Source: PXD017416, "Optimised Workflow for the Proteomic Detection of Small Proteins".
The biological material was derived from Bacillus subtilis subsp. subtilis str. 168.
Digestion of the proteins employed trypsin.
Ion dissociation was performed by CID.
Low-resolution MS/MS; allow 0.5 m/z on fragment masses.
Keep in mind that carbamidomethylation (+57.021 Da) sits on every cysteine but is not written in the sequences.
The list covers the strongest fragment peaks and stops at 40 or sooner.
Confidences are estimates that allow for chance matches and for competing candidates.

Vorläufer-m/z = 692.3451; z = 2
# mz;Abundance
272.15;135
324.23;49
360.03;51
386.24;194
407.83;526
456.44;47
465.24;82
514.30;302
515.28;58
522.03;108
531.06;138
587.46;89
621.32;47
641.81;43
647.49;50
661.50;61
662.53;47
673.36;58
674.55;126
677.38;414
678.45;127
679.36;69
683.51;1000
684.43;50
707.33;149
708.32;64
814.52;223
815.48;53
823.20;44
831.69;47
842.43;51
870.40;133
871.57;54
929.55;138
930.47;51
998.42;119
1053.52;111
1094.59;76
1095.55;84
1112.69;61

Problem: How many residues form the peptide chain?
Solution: The peptide is 11 residues long.

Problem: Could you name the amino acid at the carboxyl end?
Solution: Arginine, i.e. R.

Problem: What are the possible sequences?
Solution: [Gln->pyro-Glu]-QVIMDHYKNPR 0.99

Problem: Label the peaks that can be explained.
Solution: 272.15 y2, 324.23 b3, 386.24 y3, 407.83 y6 2+, 465.24 y7 2+, 514.30 y4, 515.28 y4 iso1, 531.06 y8 2+, 587.46 y9 2+, 677.38 y5, 678.45 y5 iso1, 683.51 prec-H2O 2+, 707.33 b6, 708.32 b6 iso1, 814.52 y6, 815.48 y6 iso1, 842.43 a7, 870.40 b7, 871.57 b7 iso1, 929.55 y7, 930.47 y7 iso1, 998.42 b8, 1094.59 b9-H2O, 1095.55 b9-NH3, 1112.69 b9

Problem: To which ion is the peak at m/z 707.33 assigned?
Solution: Identity of m/z 707.33: b6 - the first 6 residues (QVIMDH), charge 1+.

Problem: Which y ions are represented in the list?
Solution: y2, y3, y4, y5, y6, y7, y8 and y9.

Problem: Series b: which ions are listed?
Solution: b3, b6, b7, b8 and b9.

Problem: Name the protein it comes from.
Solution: Zinc-dependent sulfurtransferase SufU (sufU, O32163), residues 13 to 23.